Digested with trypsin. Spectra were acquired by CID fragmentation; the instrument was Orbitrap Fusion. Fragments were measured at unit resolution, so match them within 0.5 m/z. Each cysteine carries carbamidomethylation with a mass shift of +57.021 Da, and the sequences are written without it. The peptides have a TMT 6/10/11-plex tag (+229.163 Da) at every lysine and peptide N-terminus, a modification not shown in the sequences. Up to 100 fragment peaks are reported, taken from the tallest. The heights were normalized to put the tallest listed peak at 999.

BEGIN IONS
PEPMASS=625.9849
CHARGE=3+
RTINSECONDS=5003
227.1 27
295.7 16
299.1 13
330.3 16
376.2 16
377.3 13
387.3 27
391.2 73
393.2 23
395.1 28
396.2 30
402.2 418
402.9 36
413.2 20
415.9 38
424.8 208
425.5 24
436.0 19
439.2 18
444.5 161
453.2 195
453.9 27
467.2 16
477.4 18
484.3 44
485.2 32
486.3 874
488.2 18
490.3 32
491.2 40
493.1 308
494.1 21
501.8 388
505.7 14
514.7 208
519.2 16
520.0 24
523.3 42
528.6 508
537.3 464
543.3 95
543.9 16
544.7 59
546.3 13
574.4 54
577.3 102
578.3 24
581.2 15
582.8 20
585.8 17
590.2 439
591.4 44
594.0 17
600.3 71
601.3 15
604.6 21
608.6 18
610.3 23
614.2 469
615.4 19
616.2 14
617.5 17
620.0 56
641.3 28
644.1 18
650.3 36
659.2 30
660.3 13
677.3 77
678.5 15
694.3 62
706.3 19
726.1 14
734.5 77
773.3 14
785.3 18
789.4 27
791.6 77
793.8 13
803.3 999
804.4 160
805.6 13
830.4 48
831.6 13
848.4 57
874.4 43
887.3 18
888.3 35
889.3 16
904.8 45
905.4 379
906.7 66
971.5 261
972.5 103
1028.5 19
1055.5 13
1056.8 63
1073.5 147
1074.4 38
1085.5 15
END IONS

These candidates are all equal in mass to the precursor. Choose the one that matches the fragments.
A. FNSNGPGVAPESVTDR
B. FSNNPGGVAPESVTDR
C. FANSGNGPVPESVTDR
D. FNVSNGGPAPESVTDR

FNVSNGGPAPESVTDR, listed as D. Match counts for b and y ions: 12 for A, 13 for B, 12 for C and 23 for D.

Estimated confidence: 0.99
What each peak is:
803.3	y7
486.3	y9^2
537.3	b9^2
590.2	b3
402.2	y7^2
501.8	b8^2
905.4	b7
971.5	y9
514.7	y10^2
424.8	b6^2
453.2	b7^2
804.4	y7 13C
1073.5	b9
972.5	y9 13C
577.3	y5
543.3	y11^2
677.3	b4
391.2	y3
600.3	y12^2
848.4	b6
830.4	b6-18
591.4	b3 13C
874.4	y8
491.2	b2
1074.4	b9 13C
650.3	b11^2
490.3	y4
578.3	y5 13C
831.6	b6-18 13C